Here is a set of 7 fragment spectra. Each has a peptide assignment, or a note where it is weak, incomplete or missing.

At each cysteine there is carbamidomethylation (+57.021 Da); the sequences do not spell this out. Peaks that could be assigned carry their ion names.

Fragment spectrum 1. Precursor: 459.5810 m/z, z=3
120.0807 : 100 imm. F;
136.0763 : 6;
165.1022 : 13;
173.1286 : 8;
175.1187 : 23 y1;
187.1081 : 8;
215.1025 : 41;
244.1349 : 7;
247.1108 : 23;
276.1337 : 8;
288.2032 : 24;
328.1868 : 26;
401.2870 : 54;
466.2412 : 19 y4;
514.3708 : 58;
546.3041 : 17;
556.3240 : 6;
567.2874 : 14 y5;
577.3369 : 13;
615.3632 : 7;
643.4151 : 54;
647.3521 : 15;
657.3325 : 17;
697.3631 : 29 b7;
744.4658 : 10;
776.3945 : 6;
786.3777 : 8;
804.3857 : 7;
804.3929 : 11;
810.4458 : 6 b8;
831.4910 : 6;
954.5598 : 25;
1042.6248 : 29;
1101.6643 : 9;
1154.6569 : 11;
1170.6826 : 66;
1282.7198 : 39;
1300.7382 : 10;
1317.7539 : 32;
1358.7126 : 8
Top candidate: LRPGASDLTGSFR
Posterior probability: 85%
Not ruled out: another sequence or form - 15%

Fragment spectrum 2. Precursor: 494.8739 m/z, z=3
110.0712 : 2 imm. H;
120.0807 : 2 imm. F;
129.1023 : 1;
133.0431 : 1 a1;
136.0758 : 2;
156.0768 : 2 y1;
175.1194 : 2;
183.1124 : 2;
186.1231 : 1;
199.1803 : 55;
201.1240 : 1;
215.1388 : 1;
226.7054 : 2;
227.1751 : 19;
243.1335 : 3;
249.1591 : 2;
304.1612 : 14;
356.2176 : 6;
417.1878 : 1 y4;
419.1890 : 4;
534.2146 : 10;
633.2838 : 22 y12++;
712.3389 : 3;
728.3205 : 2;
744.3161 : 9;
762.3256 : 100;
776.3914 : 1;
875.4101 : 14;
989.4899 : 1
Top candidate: CGDSHPESPVGFGH
Posterior probability: 60%
Not ruled out: another sequence or form - 40%

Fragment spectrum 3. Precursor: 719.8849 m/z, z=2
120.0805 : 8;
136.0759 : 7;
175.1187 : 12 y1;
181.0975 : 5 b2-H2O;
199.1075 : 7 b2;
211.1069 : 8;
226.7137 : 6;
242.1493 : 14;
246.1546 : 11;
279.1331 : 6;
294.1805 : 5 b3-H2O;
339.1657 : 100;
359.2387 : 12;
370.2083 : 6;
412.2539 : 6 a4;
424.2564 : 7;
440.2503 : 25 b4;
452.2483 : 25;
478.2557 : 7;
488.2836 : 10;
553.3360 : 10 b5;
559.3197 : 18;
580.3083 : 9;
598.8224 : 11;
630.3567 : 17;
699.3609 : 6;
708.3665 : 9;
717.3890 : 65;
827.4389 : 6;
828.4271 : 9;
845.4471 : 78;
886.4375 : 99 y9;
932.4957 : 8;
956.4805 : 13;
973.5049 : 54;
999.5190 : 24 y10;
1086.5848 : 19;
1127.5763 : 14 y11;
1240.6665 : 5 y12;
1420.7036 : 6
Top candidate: PTLQLPLANDGGSR
Posterior probability: 90%

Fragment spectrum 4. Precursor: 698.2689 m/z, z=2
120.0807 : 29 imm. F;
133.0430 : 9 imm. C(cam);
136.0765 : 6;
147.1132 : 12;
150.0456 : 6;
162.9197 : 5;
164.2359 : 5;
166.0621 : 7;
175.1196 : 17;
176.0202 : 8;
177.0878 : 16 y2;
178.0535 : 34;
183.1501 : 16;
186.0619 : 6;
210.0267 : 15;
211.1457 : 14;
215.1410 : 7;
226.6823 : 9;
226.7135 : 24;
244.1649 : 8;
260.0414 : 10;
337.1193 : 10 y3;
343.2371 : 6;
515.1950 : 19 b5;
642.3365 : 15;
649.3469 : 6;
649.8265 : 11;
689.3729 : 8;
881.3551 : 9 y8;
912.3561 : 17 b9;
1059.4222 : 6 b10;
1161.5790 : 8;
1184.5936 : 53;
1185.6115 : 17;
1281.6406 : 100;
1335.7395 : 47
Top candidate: DPCAAPNEGFCSA
Posterior probability: 85%
Not ruled out: another sequence or form - 15%

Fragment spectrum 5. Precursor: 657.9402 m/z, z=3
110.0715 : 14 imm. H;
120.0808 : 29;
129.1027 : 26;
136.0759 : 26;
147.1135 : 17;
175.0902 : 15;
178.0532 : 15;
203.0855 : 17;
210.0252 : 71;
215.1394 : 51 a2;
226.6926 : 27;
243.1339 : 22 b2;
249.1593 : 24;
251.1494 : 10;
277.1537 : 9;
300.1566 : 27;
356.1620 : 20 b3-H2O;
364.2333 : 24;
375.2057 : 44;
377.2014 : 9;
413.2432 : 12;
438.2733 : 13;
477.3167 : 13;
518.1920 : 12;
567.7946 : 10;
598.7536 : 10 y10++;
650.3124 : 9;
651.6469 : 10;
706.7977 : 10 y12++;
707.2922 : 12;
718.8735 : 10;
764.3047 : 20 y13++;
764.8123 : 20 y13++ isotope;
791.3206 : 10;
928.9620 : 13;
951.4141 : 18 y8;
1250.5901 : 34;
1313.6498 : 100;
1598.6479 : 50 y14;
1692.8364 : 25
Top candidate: ELMADSENMDVLHESHD
Posterior probability: 90%

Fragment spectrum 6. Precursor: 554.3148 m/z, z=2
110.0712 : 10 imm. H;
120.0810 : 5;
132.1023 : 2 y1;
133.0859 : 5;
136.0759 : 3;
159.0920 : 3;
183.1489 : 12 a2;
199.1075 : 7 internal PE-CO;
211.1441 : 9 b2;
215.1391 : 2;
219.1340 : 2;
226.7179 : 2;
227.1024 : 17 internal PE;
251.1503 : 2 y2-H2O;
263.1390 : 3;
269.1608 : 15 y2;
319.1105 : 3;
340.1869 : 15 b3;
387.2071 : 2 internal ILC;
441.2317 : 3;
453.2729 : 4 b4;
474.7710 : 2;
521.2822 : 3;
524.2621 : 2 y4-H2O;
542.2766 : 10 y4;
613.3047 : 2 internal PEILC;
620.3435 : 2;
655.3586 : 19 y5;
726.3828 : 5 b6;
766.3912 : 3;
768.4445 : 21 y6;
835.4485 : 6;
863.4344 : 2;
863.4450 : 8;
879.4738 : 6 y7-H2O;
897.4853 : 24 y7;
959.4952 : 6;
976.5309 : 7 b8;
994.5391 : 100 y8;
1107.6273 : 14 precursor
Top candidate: LPEILCIHL
Posterior probability: 99%

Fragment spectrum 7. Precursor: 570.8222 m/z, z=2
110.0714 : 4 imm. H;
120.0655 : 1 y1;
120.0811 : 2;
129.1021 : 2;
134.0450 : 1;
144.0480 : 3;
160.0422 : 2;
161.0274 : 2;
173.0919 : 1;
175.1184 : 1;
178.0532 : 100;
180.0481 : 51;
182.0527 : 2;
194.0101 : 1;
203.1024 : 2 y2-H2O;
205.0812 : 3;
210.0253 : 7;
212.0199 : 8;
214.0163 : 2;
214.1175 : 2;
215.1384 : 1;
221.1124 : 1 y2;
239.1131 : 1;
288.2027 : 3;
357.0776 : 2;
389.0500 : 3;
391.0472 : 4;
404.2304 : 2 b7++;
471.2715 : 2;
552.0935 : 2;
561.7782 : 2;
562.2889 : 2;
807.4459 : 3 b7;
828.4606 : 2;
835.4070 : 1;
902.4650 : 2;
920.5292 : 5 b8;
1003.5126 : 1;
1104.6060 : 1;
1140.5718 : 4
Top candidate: KHNLTVNLTT
Posterior probability: 65%
Not ruled out: another sequence or form - 35%

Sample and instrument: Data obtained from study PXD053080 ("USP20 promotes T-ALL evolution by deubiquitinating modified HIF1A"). The sample derives from Homo sapiens. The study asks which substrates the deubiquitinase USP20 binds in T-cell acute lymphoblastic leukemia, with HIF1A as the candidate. Peptides were generated by digestion with trypsin. Analysis was carried out on Orbitrap Exploris 480. Peaks come from MaxQuant's processed lists, in which most multiply charged fragments are given as 1+.